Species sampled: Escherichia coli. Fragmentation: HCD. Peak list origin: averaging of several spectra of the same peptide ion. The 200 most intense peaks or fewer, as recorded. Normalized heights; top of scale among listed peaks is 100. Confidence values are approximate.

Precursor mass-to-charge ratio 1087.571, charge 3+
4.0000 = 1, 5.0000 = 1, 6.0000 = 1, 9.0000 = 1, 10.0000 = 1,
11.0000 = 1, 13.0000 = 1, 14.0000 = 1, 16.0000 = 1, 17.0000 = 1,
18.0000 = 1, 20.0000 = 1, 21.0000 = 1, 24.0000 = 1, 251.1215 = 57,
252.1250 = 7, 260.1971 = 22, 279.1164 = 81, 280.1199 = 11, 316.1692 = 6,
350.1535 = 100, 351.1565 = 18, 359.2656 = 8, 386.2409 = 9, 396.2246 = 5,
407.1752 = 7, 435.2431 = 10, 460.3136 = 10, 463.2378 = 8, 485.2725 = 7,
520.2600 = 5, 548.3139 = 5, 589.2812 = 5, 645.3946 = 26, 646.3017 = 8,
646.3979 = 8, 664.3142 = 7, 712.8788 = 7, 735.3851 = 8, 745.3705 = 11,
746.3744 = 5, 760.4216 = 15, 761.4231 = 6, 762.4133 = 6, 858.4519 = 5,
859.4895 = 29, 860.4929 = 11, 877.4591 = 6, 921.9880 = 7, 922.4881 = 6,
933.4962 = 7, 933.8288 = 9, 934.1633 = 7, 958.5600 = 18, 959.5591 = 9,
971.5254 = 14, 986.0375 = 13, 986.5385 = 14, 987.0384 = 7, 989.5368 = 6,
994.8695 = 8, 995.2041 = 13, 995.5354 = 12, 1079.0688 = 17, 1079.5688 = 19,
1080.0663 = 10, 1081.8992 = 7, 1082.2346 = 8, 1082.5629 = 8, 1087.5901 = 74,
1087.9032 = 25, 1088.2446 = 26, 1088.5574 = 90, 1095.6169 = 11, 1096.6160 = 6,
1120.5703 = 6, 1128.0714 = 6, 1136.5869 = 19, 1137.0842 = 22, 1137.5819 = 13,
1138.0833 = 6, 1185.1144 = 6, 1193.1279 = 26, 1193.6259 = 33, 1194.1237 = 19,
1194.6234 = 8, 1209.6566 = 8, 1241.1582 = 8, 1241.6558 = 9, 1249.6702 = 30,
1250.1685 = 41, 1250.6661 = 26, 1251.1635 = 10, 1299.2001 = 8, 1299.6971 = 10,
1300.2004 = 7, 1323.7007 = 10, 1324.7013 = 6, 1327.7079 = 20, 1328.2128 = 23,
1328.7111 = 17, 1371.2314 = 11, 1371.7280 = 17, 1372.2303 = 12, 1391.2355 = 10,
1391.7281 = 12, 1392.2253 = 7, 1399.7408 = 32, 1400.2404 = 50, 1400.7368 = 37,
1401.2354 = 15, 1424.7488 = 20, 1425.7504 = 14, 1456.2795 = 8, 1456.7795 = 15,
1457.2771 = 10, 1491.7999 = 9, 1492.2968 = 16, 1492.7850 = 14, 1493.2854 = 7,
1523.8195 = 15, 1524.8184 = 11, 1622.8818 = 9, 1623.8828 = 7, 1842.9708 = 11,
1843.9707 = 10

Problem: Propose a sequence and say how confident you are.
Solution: FMALGSGVIIDADKGYVVTNNHVVDNATVIK
Posterior probability: 99%
Other possibilities: -

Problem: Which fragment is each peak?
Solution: a2 (251.1215), a2 13C (252.1250), y2 (260.1971), b2 (279.1164), b2 13C (280.1199), int(MAL) (316.1692), b3 (350.1535), b3 13C (351.1565), y3 (359.2656), a4 (435.2431), y4 (460.3136), b4 (463.2378), b5 (520.2600), y10++ (548.3139), b6-H2O (589.2812), y6 (645.3946), b7-H2O (646.3017), y6 13C (646.3979), b7 (664.3142), y13++ (712.8788), b8-H2O (745.3705), b8-H2O 13C (746.3744), y7 (760.4216), y7 13C (761.4231), y14++ (762.4133), b9-H2O (858.4519), y8 (859.4895), y8 13C (860.4929), y17++ (921.9880), y17++ 13C (922.4881), y9 (958.5600), y9 13C (959.5591), y18++ (986.0375), y18++ 13C (986.5385), y18++ 13C2 (987.0384), y29+++ (994.8695), y29+++ 13C (995.2041), y29+++ 13C2 (995.5354), y20++ (1079.0688), y20++ 13C (1079.5688), y20++ 13C2 (1080.0663), precursor-NH3+++ (1081.8992), precursor-NH3+++ 13C (1082.2346), precursor-NH3+++ 13C2 (1082.5629), y10 (1095.6169), y10 13C (1096.6160), y21-NH3++ (1128.0714), y21++ (1136.5869), y21++ 13C (1137.0842), y21++ 13C2 (1137.5819), y21++ 13C3 (1138.0833), y22++ (1193.1279), y22++ 13C (1193.6259), y22++ 13C2 (1194.1237), y22++ 13C3 (1194.6234), y11 (1209.6566), y23-NH3++ (1241.1582), y23-NH3++ 13C (1241.6558), y23++ (1249.6702), y23++ 13C (1250.1685), y23++ 13C2 (1250.6661), y23++ 13C3 (1251.1635), y24++ (1299.2001), y24++ 13C (1299.6971), y24++ 13C2 (1300.2004), y12 (1323.7007), y12 13C (1324.7013), y25++ (1327.7079), y25++ 13C (1328.2128), y25++ 13C2 (1328.7111), y26++ (1371.2314), y26++ 13C (1371.7280), y26++ 13C2 (1372.2303), y27-NH3++ (1391.2355), y27-NH3++ 13C (1391.7281), y27-NH3++ 13C2 (1392.2253), y27++ (1399.7408), y27++ 13C (1400.2404), y27++ 13C2 (1400.7368), y27++ 13C3 (1401.2354), y13 (1424.7488), y13 13C (1425.7504), y28++ (1456.2795), y28++ 13C (1456.7795), y28++ 13C2 (1457.2771), y29++ (1491.7999), y29++ 13C (1492.2968), y29++ 13C2 (1492.7850), y29++ 13C3 (1493.2854), y14 (1523.8195), y14 13C (1524.8184), y15 (1622.8818), y15 13C (1623.8828), y17 (1842.9708), y17 13C (1843.9707)